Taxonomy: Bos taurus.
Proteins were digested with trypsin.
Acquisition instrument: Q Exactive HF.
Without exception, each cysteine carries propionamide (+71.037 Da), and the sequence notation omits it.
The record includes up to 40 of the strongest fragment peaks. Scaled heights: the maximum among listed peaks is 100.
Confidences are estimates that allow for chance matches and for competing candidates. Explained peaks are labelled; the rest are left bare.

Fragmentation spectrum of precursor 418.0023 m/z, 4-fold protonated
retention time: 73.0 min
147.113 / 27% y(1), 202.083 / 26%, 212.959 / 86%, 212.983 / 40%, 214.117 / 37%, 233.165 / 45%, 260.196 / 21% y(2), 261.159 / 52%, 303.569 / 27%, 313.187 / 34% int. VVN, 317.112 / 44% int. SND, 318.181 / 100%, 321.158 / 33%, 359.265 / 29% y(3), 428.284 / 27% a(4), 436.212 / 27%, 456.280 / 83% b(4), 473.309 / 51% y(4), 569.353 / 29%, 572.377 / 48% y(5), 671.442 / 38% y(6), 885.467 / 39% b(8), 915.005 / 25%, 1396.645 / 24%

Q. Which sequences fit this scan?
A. KLDVLSNDLVVNVLK - 99%

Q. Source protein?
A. Fructose-1,6-bisphosphatase 1 (FBP1, Q3SZB7), residues 73 to 87 (other genes whose proteins hold it: 1).

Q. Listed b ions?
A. b4 and b8.